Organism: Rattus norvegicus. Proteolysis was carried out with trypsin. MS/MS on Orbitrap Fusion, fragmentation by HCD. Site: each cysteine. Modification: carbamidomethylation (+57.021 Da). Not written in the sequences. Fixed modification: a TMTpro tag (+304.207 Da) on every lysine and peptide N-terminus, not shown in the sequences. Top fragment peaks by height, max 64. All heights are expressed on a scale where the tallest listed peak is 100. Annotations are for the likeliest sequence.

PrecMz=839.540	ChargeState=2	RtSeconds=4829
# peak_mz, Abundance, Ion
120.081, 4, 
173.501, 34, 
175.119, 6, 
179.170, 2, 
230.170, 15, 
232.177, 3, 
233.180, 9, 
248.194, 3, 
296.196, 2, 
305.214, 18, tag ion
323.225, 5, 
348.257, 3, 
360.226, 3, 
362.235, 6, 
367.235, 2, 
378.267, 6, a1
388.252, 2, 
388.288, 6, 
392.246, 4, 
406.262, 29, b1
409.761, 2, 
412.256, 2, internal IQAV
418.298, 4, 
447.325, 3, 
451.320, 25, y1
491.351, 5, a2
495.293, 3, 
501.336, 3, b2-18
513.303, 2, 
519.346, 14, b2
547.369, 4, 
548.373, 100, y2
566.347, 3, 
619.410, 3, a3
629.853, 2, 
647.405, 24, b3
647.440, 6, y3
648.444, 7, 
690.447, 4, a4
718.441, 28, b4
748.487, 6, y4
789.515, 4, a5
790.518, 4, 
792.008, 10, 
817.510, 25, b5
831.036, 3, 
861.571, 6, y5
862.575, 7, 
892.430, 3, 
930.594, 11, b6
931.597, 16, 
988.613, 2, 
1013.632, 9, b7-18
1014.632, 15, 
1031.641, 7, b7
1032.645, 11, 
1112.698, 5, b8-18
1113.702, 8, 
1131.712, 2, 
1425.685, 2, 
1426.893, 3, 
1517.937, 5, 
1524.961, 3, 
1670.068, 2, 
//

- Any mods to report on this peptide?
  No, none.

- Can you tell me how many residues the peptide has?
  It has 10 residues.

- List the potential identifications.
  #1 TIQAVLTVPK 99%

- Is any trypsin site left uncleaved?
  No missed cleavages.

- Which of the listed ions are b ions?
  b1, b2, b3, b4, b5, b6 and b7.

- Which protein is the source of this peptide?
  Alpha-2 antiplasmin (Serpinf1, Q68G45), residues 307 to 316.